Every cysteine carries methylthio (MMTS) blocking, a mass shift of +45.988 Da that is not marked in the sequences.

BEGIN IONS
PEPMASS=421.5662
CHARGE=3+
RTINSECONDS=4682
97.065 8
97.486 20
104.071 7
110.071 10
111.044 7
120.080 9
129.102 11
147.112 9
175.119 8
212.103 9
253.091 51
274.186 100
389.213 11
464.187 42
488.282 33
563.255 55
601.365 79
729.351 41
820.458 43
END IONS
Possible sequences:
  HDPNVVLVDVR (confidence 0.99)
Calculated monoisotopic mass: 1261.6779 Da
Precursor mass error: -0.9 ppm
Backbone bonds with an ion: 8 of 10
Protein's organism: Saccharomyces cerevisiae
Observed mass: 1261.677 Da
Order taken from the database: H1-D2, P3-N4
Matched peaks: 110.071 imm. H, 175.119 y1+, 212.103 int. PN, 253.091 b2+, 274.186 y2+, 389.213 y3+, 464.187 b4+, 488.282 y4+, 563.255 b5+, 601.365 y5+

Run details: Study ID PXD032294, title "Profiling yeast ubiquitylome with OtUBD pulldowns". The material is from Saccharomyces cerevisiae. Recorded for this sample: material: whole cell lysate, affinity pulldown eluate; medium: YPD; time: mid-exponential phase. Digested with trypsin. MS instrument: Q Exactive.